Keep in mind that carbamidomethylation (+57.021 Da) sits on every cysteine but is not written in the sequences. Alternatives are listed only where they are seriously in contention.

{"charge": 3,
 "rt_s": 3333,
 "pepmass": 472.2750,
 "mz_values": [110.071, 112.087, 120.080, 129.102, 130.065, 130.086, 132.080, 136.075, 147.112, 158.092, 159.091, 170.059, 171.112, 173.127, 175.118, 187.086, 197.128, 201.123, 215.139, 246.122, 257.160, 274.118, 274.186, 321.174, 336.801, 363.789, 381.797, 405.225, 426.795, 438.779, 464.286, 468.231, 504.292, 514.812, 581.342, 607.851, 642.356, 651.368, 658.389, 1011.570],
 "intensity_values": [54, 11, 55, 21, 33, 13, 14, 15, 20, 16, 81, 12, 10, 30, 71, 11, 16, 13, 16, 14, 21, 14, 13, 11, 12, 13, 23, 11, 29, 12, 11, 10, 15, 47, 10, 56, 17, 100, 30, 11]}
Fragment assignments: y1 +R at 175.118, y6 at 658.389, y8++ +LR at 464.286, y9++ +T at 514.812, y10++ +W at 607.851, y11++ +S at 651.368, b2 +IS at 201.123, y1-NH3 at 158.092, y11-H2O++ at 642.356, a2 at 173.127, int PV at 197.128, int TL at 215.139, int SW-CO at 246.122, int SW at 274.118, imm. R-NH3 at 112.087, imm. W at 159.091
Possible sequences:
- ISWTLRPVVSTR (99%)
Modified residues: none
Explained intensity: 55%
Bond coverage: 6 of 11
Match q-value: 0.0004
Organism: Nitrospira moscoviensis
Precursor neutral mass: 1413.803 Da

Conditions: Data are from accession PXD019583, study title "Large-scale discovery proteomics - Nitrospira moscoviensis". This one is from Nitrospira moscoviensis. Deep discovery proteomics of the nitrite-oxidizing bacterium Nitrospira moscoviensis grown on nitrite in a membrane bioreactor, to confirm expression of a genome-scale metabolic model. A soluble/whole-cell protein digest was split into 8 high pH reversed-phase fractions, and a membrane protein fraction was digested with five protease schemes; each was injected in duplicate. Sample details: run type: fraction series; strain: M-1; genome: NZ_CP011801.1; material: cells; medium: NOB mineral salts medium with nitrite; setting: membrane bioreactor, steady state; extract: soluble protein fraction, high pH reversed-phase fractionated; fraction: high pH fraction 8. Digestion of the proteins employed trypsin. The mass spectrometer was Q Exactive.